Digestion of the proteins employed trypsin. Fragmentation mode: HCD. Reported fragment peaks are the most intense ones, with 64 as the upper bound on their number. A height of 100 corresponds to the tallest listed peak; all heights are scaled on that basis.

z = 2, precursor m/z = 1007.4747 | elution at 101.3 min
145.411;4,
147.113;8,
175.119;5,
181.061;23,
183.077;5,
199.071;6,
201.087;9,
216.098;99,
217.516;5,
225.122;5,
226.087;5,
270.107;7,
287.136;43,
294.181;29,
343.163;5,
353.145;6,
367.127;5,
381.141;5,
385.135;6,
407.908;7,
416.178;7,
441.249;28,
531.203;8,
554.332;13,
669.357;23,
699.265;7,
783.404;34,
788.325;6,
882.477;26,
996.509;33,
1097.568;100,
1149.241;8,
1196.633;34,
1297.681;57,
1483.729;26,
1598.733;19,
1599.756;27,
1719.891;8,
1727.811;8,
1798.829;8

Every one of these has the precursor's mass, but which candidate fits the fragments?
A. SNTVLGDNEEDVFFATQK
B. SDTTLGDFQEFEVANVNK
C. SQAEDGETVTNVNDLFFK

Answer: C
Matched b and y ions per candidate: 1 for A, 1 for B and 18 for C.

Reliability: near certain, 99%
Annotated peaks:
* 147.113 = y1
* 183.077 = int AE-H2O
* 199.071 = b2-NH3
* 201.087 = int AE
* 216.098 = b2
* 270.107 = b3-NH3
* 287.136 = b3
* 294.181 = y2
* 343.163 = int NDL
* 416.178 = b4
* 441.249 = y3
* 531.203 = b5
* 554.332 = y4
* 669.357 = y5
* 699.265 = b7-H2O
* 783.404 = y6
* 882.477 = y7
* 996.509 = y8
* 1097.568 = y9
* 1196.633 = y10
* 1297.681 = y11
* 1483.729 = y13
* 1727.811 = y15
* 1798.829 = y16